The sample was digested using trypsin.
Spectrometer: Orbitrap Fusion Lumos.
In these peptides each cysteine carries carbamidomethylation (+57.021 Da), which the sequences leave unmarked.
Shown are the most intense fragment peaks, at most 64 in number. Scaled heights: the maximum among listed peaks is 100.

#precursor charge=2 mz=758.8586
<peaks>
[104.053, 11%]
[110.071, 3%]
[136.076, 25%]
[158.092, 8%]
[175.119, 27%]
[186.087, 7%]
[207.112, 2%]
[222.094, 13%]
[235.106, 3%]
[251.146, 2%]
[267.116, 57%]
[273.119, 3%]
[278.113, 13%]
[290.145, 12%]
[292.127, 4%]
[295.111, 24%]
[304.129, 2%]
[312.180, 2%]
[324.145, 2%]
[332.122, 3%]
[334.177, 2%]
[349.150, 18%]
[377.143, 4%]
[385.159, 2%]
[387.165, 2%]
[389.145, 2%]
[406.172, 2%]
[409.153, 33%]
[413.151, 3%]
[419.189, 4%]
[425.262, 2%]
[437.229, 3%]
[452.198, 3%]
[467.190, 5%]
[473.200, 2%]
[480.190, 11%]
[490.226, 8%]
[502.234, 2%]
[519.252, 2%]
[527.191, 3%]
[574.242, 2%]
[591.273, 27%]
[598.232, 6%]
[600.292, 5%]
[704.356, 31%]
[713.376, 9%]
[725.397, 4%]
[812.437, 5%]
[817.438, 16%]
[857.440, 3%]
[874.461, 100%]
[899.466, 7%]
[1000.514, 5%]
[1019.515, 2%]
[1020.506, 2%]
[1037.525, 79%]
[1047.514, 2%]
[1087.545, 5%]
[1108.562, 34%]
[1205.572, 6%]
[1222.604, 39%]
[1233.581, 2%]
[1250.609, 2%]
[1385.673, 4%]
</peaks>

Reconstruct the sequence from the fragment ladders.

Precursor (2+) at m/z 758.8586: neutral mass 1515.703 Da.

y ladder from the C-terminus, baseline water + proton = 19.018:
y1 175.119: +156.101 = R
y2 290.145: +115.026 = D
y3 419.189: +129.044 = E
y4 490.226: +71.037 = A
y5 591.273: +101.047 = T
y6 704.356: +113.083 = L/I
y7 817.438: +113.082 = L/I
y8 874.461: +57.023 = G
y9 1037.525: +163.064 = Y
y10 1108.562: +71.037 = A
y11 1222.604: +114.042 = N
y12 1385.673: +163.069 = Y
What is left from the last y ion to MH+: 131.04 = M

Here is the b series, read from the N-terminus and starting from a proton (1.007):
b2 295.111: +294.104 = perhaps F + M(+15.99), or M + Y (order unknown)
b3 409.153: +114.042 = N
b4 480.190: +71.037 = A

The peptide in the match is MYNAYGLITAEDR, at 1515.703 Da by calculation. The masses do not tell L from I, so that choice is not read from the ladders.

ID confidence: secure, 99%
Labelled peaks:
- y(1), 175.119
- y(2), 290.145
- y(3), 419.189
- y(4), 490.226
- y(5), 591.273
- y(6), 704.356
- y(7), 817.438
- y(8), 874.461
- y(9), 1037.525
- y(10), 1108.562
- y(11), 1222.604
- y(12), 1385.673
- b(2), 295.111
- b(3), 409.153
- b(4), 480.190
- y(1)-NH3, 158.092
- y(2)-NH3, 273.119
- y(4)-NH3, 473.200
- y(5)-NH3, 574.242
- y(8)-NH3, 857.440
- y(9)-H2O, 1019.515
- y(9)-NH3, 1020.506
- y(11)-NH3, 1205.572
- a(2), 267.116
- a(4), 452.198
- int NA, 186.087
- int AY-CO, 207.112
- int AY, 235.106
- int YN, 278.113
- int AYG, 292.127
- int YGL, 334.177
- int YNA, 349.150
- int NAYG, 406.172
- M immonium, 104.053
- Y immonium, 136.076
Probable second peptide in the scan: YLWHIPLTYSTSSSNVIHR (3+), giving y(3) 425.262, b(4) 600.292, b(5) 713.376, y(7) 812.437, y(8) 899.466, y(9) 1000.514, y(10) 1087.545, y(11) 1250.609